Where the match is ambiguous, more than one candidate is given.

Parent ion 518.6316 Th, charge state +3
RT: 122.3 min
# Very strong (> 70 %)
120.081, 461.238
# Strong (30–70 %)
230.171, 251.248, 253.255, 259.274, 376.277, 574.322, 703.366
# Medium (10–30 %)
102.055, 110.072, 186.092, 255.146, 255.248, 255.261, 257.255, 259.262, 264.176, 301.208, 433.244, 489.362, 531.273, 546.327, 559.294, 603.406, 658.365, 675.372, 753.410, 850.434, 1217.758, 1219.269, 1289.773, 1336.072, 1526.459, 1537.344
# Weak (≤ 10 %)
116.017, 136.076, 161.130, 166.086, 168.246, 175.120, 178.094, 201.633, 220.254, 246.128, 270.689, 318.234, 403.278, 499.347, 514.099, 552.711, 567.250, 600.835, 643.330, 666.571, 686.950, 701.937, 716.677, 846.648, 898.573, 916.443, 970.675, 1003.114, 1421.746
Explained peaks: 102.055: imm. E | 120.081: imm. F | 230.171: tag ion | 301.208: b(1) | 376.277: y(1) | 433.244: a(2) | 461.238: b(2) | 489.362: y(2) | 546.327: a(3) | 574.322: b(3) | 603.406: y(3) | 675.372: a(4) | 703.366: b(4) | 850.434: b(5)
Candidate peptides:
  [TMT6plex]-AC[Carbamidomethyl]IEFTNLK[TMT6plex]	confident, 99%
Modified residues: a TMT 6/10/11-plex tag on the N-terminus, carbamidomethylation on C2 and a TMT 6/10/11-plex tag on K9; Molecular formula: C64[13C]8H118N14[15N]2O19S; Calculated monoisotopic mass: 1552.8689 Da; Backbone bonds with an ion: 8 of 8; Source protein: DUF4773 domain-containing protein (MGAL_10B088276, A0A8B6BMP2); Stretches of unproven order: none

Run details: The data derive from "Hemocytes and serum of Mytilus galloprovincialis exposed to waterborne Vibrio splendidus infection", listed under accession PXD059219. Source species: Mytilus galloprovincialis. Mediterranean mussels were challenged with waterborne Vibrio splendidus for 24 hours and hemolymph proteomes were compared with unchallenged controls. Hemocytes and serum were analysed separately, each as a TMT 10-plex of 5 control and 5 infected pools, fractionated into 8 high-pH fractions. Conditions of this sample: run type: fraction series; material: hemocytes; tmt mix: 5 control and 5 Vibrio splendidus infected pools; fraction: high pH fraction 6. The protease here was trypsin. These spectra were measured on LTQ Orbitrap Elite.